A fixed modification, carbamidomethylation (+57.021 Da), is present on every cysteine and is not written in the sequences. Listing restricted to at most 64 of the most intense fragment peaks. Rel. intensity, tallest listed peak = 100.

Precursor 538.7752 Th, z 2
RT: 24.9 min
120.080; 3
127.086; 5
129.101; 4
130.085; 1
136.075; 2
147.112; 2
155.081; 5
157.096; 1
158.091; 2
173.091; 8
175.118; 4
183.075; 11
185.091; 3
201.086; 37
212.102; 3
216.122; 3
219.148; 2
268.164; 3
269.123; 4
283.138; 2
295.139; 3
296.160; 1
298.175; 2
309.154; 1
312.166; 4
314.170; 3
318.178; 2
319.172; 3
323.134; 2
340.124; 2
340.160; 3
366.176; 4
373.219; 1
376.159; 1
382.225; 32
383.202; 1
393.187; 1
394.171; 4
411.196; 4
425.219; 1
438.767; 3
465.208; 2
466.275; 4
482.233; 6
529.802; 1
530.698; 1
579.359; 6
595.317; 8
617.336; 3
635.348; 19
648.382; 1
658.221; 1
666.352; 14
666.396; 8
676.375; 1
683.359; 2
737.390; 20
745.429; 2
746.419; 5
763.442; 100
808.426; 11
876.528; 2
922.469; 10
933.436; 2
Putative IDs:
1. GPNAAALYGSR (99%)
Modified residues: none; Theoretical neutral mass: 1075.5411 Da; Share of listed intensity explained: 28%; Backbone bonds with an ion: 8 of 10; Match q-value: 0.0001; Source protein: SusC-like TonB-dependent receptor (Fjoh_4500, A5FBC3); Protein positions: 230-240; Protein's organism: Flavobacterium johnsoniae; Neutral mass: 1075.536 Da; Order not shown by the fragments: G1-P2, G9-S10
Peak assignments: 127.086 -> a2, 136.075 -> Y immonium, 155.081 -> b2, 158.091 -> y1-NH3, 175.118 -> y1, 269.123 -> b3, 283.138 -> int(PNA), 312.166 -> a4, 319.172 -> y3, 323.134 -> b4-NH3, 340.160 -> b4, 383.202 -> a5, 393.187 -> b5-H2O, 394.171 -> b5-NH3, 411.196 -> b5, 465.208 -> b6-NH3, 482.233 -> b6, 595.317 -> b7, 666.352 -> y6, 737.390 -> y7, 808.426 -> y8, 922.469 -> y9
Probably co-isolated: EAIPSIYRK/2 at m/z 538.81, with 147.112 -> y1, 201.086 -> b2, 314.170 -> b3, 466.275 -> y3, 579.359 -> y4, 763.442 -> y6, 876.528 -> y7

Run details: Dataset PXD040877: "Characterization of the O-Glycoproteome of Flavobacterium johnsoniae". In terms of species, the sample is from Flavobacterium johnsoniae UW101. Conditions of this sample: strain: UW101; material: soluble fraction; extract: SDS-PAGE gel bands, trypsin digest. enzyme=trypsin. Instrument used: Orbitrap Fusion Lumos.